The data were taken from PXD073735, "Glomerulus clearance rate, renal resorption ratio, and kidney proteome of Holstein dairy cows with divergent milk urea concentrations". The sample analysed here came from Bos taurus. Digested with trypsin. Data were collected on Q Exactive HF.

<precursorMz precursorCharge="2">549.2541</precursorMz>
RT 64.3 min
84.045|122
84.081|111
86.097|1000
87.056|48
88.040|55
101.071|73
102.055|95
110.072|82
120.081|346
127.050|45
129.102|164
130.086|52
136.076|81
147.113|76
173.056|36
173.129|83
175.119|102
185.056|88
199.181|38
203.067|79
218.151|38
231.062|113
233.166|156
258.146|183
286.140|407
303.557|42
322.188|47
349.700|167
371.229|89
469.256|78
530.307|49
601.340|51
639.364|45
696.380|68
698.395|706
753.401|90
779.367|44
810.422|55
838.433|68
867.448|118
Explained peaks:
- immonium L/I, 86.097
- a1, 88.040
- immonium F, 120.081
- int. DG, 173.056
- y1, 175.119
- a2, 203.067
- b2, 231.062
- y2, 322.188
- y3, 469.256
- y5, 639.364
- y6, 696.380
- y7, 753.401
- y8, 810.422
- y9, 867.448
Hits:
* DDGGGGGLFFR (prob. 0.99)
Chemical formula: C48H68N14O16
Error: -0.1 ppm
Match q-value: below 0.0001
Source protein: GPI alpha-1,2-mannosyltransferase 3 (PIGB, Q1LZA0)
Species: Bos taurus
Neutral mass: 1096.494 Da